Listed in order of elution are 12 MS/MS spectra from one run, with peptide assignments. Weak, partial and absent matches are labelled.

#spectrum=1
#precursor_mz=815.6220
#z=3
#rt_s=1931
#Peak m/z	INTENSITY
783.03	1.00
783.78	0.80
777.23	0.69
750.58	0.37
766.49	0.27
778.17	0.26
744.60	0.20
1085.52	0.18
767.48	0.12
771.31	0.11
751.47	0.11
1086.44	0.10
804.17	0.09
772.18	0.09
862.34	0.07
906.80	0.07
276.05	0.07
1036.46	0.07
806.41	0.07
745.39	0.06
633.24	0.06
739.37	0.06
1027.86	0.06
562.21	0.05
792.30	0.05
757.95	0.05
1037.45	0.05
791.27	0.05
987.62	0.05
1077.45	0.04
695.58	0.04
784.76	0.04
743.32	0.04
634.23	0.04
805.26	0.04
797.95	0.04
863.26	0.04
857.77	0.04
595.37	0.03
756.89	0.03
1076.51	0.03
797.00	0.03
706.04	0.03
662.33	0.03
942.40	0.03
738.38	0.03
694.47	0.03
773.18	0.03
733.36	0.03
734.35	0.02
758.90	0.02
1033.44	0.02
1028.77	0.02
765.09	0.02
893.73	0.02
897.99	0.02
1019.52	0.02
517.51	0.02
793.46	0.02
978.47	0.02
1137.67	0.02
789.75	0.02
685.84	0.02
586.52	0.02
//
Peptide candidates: {"DC(+57.02)KEEENKS(+79.97)SS(+79.97)EGGDAGNDTR": 0.40, "DC(+57.02)KEEENKSS(+79.97)S(+79.97)EGGDAGNDTR": 0.30, "DC(+57.02)KEEENKS(+79.97)S(+79.97)SEGGDAGNDTR": 0.30}
Ions assigned (first sequence): p-H3PO4+++ at 783.03 | y20+++ at 777.23 | y20-H3PO4+++ at 744.60 | y19++ or b19++ at 1085.52 | y9 at 862.34 | b15++ at 906.80 | y6 at 633.24 | b18++ at 1027.86 | y5 at 562.21 | b12++ at 792.30 | b6 at 791.27 | b12-H3PO4++ at 743.32 | y9 M+1 at 863.26 | b15-H3PO4++ at 857.77 | b5 at 662.33 | b16++ at 942.40 | b8 at 1033.44

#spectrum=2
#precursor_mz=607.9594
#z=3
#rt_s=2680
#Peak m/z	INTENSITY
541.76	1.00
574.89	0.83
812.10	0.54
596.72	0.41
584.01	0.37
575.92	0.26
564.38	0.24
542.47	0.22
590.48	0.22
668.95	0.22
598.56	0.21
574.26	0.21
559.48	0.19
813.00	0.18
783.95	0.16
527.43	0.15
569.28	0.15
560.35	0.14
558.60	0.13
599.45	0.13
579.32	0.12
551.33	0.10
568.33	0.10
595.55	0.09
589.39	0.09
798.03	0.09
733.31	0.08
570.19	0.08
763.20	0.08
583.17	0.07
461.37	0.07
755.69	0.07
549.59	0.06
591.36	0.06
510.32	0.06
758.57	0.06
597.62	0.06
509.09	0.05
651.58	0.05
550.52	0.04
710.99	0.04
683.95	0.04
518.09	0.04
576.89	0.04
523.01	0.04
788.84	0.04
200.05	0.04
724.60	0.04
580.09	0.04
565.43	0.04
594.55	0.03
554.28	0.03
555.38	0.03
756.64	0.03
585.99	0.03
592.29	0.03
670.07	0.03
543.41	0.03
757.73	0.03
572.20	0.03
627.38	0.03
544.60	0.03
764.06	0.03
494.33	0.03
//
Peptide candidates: unknown

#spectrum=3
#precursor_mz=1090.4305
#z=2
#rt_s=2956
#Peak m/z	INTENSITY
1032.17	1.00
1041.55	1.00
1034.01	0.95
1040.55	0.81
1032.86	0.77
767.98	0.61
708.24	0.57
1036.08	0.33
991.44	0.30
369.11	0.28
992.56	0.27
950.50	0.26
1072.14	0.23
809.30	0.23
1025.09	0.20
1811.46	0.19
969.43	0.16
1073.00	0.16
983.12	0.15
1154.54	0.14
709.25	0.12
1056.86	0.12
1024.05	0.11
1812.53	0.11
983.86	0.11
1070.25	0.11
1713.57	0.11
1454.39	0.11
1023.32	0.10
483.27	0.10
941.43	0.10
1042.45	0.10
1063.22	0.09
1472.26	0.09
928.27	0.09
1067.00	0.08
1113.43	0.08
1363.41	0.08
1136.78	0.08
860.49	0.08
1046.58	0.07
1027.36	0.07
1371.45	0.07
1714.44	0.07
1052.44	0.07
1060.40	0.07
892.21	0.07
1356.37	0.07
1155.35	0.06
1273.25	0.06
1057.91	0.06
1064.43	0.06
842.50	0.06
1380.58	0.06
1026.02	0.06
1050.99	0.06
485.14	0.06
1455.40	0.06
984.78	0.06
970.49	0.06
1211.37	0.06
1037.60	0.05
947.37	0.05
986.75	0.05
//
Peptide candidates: {"(+42.01)-AS(+79.97)PTS(+79.97)PGPEGGAC(+57.02)TPQNPPR": 0.85, "(+42.01)-AS(+79.97)PT(+79.97)SPGPEGGAC(+57.02)TPQNPPR": 0.10}
Share of listed intensity explained: 58%
Bond coverage: 11 of 19
Ions assigned (first sequence): p-H3PO4++ at 1041.55 | y19++ at 1034.01 | y9 at 1040.55 | y15++ at 767.98 | y6 at 708.24 | y3 at 369.11 | y18++ at 950.50 | y7 at 809.30 | y19-H2O++ at 1025.09 | b17 at 1811.46 | y8 at 969.43 | y11 at 1154.54 | y6 M+1 at 709.25 | b17 M+1 at 1812.53 | b17-H3PO4 at 1713.57 | b14-H2O at 1454.39 | y9-NH3 at 1023.32 | y4 at 483.27 | y18-H2O++ at 941.43 | b14 at 1472.26 | b9-H3PO4 at 928.27 | b12-H3PO4 at 1113.43 | y13-NH3 at 1363.41 | b13 at 1371.45 | b17-H3PO4 M+1 at 1714.44 | y11 M+1 at 1155.35 | b13-H3PO4 at 1273.25 | y13 at 1380.58 | b14-H2O M+1 at 1455.40 | y8 M+1 at 970.49 | b12 at 1211.37

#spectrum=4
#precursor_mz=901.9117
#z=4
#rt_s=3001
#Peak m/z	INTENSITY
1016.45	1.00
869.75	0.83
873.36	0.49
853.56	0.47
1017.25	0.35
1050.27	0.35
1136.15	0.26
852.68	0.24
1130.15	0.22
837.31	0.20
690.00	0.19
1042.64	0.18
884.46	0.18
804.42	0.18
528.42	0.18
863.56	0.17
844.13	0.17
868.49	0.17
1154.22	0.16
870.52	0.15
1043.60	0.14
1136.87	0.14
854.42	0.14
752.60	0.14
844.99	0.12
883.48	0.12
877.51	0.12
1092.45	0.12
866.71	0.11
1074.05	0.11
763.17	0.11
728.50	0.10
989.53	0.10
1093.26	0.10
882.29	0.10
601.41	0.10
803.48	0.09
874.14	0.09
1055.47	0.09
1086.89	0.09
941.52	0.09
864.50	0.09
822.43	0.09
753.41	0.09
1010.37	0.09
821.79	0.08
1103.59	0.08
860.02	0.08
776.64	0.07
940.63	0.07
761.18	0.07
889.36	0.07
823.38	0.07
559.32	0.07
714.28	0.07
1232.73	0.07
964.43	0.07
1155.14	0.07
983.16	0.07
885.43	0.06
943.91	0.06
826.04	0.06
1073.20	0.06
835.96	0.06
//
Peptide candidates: {"AQEETPQQPEAAAAVTT(+79.97)PVTPAGHSHPETNSNEK": 0.40, "AQEETPQQPEAAAAVT(+79.97)TPVTPAGHSHPETNSNEK": 0.20, "AQEET(+79.97)PQQPEAAAAVTTPVTPAGHSHPETNSNEK": 0.15, "AQEETPQQPEAAAAVTTPVT(+79.97)PAGHSHPETNSNEK": 0.05}
Ions assigned (first sequence): y29+++ at 1016.45 | b17-H3PO4++ at 853.56 | y32+++ at 1136.15 | y19++ at 1042.64 | y9++ at 528.42 | p-H3PO4++++ at 877.51 | y20+++ at 728.50 | y15++ or y7-H2O at 803.48 | y9 at 1055.47 | b5 at 559.32

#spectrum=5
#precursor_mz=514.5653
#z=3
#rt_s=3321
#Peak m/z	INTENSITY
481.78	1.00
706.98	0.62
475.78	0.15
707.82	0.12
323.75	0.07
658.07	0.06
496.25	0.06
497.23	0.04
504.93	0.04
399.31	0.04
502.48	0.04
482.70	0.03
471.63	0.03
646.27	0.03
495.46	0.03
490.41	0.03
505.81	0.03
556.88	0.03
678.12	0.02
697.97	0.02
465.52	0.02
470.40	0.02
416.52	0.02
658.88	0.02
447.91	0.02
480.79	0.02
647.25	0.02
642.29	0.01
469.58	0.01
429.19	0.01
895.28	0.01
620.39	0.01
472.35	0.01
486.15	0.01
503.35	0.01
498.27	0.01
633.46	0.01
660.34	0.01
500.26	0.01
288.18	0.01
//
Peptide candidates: unknown

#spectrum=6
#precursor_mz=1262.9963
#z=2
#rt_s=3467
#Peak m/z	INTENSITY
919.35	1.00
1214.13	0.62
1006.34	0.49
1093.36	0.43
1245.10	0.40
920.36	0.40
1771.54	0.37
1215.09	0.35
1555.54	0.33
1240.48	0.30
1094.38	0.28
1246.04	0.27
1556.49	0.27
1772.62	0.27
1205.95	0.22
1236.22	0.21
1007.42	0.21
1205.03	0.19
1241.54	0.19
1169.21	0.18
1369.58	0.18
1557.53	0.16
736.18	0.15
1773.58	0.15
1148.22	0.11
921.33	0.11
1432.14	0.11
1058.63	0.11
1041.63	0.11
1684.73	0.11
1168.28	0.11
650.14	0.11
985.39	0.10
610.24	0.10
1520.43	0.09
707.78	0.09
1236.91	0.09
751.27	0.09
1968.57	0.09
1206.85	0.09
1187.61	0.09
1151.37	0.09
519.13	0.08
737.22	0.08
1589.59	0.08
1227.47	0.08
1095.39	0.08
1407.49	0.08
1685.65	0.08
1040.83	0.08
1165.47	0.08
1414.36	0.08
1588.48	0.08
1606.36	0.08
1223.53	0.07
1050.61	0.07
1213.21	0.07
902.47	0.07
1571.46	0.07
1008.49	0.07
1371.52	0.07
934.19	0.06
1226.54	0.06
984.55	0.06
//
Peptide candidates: {"ETC(+57.02)S(+79.97)PVSEGEEFSSPATNTC(+57.02)GAK": 0.90, "ET(+79.97)C(+57.02)SPVSEGEEFSSPATNTC(+57.02)GAK": 0.10}
Share of listed intensity explained: 59%
Bond coverage: 11 of 22
Ions assigned (first sequence): y9 at 919.35 | p-H3PO4++ at 1214.13 | y10 at 1006.34 | y11 at 1093.36 | y9 M+1 at 920.36 | y17 at 1771.54 | y15 at 1555.54 | y12 at 1240.48 | y11 M+1 at 1094.38 | y15 M+1 at 1556.49 | y17 M+1 at 1772.62 | y10 M+1 at 1007.42 | y12 M+1 at 1241.54 | y13 at 1369.58 | b6-H2O at 736.18 | y16 at 1684.73 | y6 at 650.14 | y7 at 751.27 | y5-NH3 at 519.13 | b6-H2O M+1 at 737.22 | b14-H2O M+1 at 1589.59 | y16 M+1 at 1685.65 | b12-H2O at 1414.36 | b14-H2O at 1588.48 | b14 at 1606.36 | y12-NH3 at 1223.53 | y19++ at 984.55

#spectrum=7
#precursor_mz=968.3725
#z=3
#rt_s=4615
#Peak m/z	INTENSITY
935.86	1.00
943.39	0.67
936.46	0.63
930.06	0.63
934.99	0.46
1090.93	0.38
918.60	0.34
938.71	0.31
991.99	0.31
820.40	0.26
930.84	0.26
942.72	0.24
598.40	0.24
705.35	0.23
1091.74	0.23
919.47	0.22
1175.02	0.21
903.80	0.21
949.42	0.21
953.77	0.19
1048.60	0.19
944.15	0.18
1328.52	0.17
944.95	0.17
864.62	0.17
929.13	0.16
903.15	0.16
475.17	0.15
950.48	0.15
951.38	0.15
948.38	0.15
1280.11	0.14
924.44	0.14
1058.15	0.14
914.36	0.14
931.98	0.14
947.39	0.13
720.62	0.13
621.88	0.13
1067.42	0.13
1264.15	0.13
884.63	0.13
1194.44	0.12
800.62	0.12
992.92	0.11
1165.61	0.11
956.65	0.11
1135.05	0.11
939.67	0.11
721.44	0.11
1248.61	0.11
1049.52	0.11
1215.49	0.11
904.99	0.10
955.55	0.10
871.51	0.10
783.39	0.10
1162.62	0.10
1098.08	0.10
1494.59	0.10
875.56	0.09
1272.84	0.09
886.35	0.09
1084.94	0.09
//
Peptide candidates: {"DVMSDETNNEETES(+79.97)PS(+79.97)QEFVNITK": 0.85}
Share of listed intensity explained: 19%
Bond coverage: 7 of 23
Ions assigned: p-H3PO4+++ at 935.86 | y13++ at 820.40 | y11++ at 705.35 | y15++ at 949.42 | b22++ at 1328.52 | y4 at 475.17 | b16-H3PO4++ at 914.36 | y10++ at 621.88 | b19++ at 1165.61 | b13 at 1494.59

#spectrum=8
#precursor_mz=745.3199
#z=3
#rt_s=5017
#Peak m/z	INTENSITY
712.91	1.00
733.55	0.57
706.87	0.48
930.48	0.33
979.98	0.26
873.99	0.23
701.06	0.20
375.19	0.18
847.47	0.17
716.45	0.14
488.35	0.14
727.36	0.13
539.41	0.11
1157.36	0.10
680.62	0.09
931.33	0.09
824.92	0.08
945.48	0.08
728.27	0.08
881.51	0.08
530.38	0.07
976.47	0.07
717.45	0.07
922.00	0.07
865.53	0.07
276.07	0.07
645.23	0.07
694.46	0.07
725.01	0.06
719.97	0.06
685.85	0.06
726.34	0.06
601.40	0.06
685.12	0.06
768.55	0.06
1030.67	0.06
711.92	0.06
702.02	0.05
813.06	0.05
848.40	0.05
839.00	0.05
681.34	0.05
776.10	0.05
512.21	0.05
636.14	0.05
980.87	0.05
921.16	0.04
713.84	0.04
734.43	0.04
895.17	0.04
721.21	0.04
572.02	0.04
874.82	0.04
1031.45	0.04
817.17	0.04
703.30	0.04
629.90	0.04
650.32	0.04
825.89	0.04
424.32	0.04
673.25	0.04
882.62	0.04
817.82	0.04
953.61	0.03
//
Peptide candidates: {"QSLNS(+79.97)PS(+79.97)PGETEMDLLVTR": 0.70, "QS(+79.97)LNSPS(+79.97)PGETEMDLLVTR": 0.15, "QS(+79.97)LNS(+79.97)PSPGETEMDLLVTR": 0.05}
Ions assigned (first sequence): p-H3PO4+++ at 712.91 | b16++ at 930.48 | b17++ at 979.98 | b15++ at 873.99 | y3 at 375.19 | y7 at 847.47 | y6 at 716.45 | y4 at 488.35 | y9++ at 539.41 | b10 at 1157.36 | y12++ at 680.62 | b15-H3PO4++ at 824.92 | b16-H3PO4++ at 881.51 | y8 at 976.47 | y6 M+1 at 717.45 | y2 at 276.07 | b12-H3PO4++ at 645.23 | y5 at 601.40 | y14++ at 813.06 | y7 M+1 at 848.40 | b5-H3PO4 at 512.21

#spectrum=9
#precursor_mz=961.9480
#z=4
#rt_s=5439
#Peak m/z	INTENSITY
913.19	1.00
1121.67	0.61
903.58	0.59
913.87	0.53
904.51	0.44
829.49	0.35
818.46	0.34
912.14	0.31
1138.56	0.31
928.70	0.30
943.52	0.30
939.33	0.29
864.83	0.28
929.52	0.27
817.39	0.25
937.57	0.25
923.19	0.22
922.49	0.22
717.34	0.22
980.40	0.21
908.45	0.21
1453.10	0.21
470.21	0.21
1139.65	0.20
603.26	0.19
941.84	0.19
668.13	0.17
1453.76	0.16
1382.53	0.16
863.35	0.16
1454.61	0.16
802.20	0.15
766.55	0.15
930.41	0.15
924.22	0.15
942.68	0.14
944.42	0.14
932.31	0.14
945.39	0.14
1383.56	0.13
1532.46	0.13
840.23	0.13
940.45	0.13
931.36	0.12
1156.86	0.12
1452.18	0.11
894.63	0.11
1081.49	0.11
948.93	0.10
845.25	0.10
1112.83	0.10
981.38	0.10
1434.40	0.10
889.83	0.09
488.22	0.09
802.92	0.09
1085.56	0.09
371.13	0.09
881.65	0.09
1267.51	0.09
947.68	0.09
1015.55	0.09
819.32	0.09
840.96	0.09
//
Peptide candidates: {"LAS(+79.97)PSGS(+79.97)TSSGLEVVAPEVTSAPVSGPGILDDSATIC(+57.02)R": 0.10, "LAS(+79.97)PS(+79.97)GSTSSGLEVVAPEVTSAPVSGPGILDDSATIC(+57.02)R": 0.10, "LAS(+79.97)PSGSTS(+79.97)SGLEVVAPEVTSAPVSGPGILDDSATIC(+57.02)R": 0.10, "LAS(+79.97)PSGSTSS(+79.97)GLEVVAPEVTSAPVSGPGILDDSATIC(+57.02)R": 0.10}
Ions assigned (first sequence): y22++ at 1121.67 | y16++ at 829.49 | y18++ at 908.45 | y5-NH3 or b12++ at 603.26 | b15 at 1532.46 | b22-H2O++ at 1085.56 | b20++ at 1015.55

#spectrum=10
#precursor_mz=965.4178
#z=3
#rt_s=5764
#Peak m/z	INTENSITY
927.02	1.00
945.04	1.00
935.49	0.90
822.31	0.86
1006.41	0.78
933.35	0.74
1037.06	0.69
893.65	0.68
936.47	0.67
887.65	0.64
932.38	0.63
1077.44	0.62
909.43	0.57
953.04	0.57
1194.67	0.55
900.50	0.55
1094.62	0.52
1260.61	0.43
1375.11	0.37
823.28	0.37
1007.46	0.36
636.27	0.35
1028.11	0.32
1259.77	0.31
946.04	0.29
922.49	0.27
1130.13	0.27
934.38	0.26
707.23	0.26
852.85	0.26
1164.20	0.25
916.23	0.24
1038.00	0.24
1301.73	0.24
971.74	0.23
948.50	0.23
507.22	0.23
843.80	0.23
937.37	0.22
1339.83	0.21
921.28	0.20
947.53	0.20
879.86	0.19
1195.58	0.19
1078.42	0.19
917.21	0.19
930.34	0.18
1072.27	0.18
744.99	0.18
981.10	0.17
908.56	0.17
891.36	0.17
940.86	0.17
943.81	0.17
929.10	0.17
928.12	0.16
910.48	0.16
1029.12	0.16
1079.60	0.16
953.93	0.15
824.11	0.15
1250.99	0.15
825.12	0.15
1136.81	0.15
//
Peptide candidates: {"SEPSS(+79.97)PDHGSSAIEQDLAALDAEMTQK": 0.50, "S(+79.97)EPSSPDHGSSAIEQDLAALDAEMTQK": 0.20, "SEPS(+79.97)SPDHGSSAIEQDLAALDAEMTQK": 0.10, "SEPSSPDHGSS(+79.97)AIEQDLAALDAEMTQK": 0.05}
Ions assigned (first sequence): b18++ at 945.04 | y8 at 935.49 | y7 at 822.31 | y9 at 1006.41 | b20++ at 1037.06 | y25+++ at 893.65 | y8 M+1 at 936.47 | p-H3PO4+++ at 932.38 | y10 at 1077.44 | b17++ at 909.43 | b23++ at 1194.67 | b17-H2O++ at 900.50 | b21++ at 1094.62 | y7 M+1 at 823.28 | y9 M+1 at 1007.46 | y5 at 636.27 | b24++ at 1259.77 | b22++ at 1130.13 | y6 at 707.23 | b16++ at 852.85 | y22++ at 1164.20 | b25-H2O++ at 1301.73 | y4 at 507.22 | b16-H2O++ at 843.80 | y25++ at 1339.83 | y10 M+1 at 1078.42 | b24-H2O++ at 1250.99

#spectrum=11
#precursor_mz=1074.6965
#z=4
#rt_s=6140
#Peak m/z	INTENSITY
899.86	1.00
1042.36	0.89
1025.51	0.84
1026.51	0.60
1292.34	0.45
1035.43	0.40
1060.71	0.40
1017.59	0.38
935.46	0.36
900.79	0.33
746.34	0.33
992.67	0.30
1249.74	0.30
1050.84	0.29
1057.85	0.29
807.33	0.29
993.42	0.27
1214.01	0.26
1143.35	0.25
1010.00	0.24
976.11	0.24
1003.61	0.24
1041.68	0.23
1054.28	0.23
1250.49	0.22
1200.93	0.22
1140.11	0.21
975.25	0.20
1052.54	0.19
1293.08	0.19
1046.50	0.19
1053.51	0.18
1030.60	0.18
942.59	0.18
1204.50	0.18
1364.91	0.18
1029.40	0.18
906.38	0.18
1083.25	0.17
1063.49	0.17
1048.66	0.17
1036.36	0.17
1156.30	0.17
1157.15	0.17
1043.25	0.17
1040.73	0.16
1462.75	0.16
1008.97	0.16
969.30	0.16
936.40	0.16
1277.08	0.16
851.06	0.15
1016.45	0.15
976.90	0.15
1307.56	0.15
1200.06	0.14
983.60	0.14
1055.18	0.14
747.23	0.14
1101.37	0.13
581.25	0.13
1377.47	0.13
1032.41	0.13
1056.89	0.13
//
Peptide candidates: {"LIPLLEQPVTEDDS(+79.97)EEEFFDAPC(+57.02)S(+79.97)PLEEC(+57.02)PQVSC(+57.02)R": 0.50, "LIPLLEQPVT(+79.97)EDDSEEEFFDAPC(+57.02)S(+79.97)PLEEC(+57.02)PQVSC(+57.02)R": 0.40}
Ions assigned (first sequence): y14++ at 899.86 | y8 at 1035.43 | y17-H3PO4++ at 1017.59 | y15++ at 935.46 | y6 at 746.34 | b21++ at 1249.74 | b20++ at 1214.01 | b9 at 1003.61 | y18++ at 1140.11 | y19++ at 1204.50 | y7 at 906.38 | b18++ at 1083.25 | y8 M+1 at 1036.36 | y6 M+1 at 747.23

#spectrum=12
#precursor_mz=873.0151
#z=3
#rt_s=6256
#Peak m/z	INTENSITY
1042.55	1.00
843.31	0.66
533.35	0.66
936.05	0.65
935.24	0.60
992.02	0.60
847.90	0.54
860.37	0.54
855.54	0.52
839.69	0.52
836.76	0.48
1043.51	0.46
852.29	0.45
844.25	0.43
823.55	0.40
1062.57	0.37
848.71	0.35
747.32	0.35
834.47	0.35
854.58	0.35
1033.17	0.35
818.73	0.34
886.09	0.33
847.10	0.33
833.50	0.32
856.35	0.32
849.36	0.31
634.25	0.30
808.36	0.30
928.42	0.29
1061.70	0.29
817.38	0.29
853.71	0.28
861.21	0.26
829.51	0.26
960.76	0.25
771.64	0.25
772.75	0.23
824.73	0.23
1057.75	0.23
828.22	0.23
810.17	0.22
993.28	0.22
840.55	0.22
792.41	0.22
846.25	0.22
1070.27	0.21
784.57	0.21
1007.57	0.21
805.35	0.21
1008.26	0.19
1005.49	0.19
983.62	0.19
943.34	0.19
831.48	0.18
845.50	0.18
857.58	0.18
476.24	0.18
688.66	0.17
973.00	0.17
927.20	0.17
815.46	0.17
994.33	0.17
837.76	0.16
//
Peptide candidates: not identified

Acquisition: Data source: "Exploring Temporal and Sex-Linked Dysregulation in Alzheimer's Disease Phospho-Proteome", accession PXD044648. Origin (species): Mus musculus. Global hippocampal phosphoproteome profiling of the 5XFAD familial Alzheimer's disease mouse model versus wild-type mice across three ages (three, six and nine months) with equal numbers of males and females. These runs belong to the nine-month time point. The protease used was trypsin. These are CID spectra acquired on LTQ Orbitrap Elite. Low-resolution MS/MS; allow 0.5 m/z on fragment masses.